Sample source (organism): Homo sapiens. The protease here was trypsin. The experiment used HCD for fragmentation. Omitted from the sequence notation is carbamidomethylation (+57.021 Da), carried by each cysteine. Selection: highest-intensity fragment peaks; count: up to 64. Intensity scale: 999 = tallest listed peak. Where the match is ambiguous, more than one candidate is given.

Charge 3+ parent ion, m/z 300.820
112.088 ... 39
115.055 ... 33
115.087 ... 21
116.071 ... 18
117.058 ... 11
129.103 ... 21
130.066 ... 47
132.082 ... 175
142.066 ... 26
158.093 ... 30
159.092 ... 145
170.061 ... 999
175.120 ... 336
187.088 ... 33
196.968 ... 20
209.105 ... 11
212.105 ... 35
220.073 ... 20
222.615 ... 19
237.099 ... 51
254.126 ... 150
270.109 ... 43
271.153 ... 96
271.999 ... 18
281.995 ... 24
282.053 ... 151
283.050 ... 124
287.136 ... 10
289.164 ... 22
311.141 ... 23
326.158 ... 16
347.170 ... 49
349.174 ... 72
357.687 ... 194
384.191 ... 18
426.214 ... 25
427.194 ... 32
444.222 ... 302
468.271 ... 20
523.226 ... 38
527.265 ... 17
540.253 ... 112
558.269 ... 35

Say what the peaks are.
y1 175.12
y3 347.17
y4 444.22
y4(2+) 222.62
y6(2+) 357.69
y1-17 158.09
y4-18 426.21
y4-17 427.19
y6-17(2+) 349.17
int. PGD 270.11
Imm-R-17 112.09
Imm-W 159.09

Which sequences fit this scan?
WNRPGDR
Assignment confidence: 0.98
Could also be: none close

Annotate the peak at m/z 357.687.
You are looking at y6(2+) at m/z 357.687, which corresponds to the last 6 residues (NRPGDR), charge 2+.

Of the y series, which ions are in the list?
y1, y3, y4 and y6.